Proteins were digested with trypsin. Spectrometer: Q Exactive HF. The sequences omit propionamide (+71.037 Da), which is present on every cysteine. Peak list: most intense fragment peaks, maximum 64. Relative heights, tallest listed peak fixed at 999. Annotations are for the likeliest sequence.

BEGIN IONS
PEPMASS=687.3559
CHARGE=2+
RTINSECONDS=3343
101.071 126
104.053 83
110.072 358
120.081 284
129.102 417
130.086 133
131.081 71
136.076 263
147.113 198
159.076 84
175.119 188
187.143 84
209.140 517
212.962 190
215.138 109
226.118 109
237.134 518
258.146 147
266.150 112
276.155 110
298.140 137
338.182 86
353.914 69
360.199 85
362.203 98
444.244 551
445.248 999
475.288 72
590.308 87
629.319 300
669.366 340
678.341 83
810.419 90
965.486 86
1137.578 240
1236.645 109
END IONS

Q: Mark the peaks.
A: b2 (237.13); a2 (209.14); y1-H2O (129.10); imm. H (110.07); b6 (669.37); imm. F (120.08); y10 (1137.58); y1 (147.11); y2-NH3 (258.15); y1-NH3 (130.09); imm. Q (101.07); y11 (1236.65); y3 (362.20); y5 (590.31); y8 (965.49); b3 (338.18); y4 (475.29)

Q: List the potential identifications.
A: HVTAFLDDLSQK 99%

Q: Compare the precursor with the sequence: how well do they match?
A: The expected m/z is 687.3566, making the error -1.0 ppm.

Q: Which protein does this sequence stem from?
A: Neurolysin, mitochondrial (NLN, A2VDQ5), residues 314 to 325.

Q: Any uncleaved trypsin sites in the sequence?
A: None.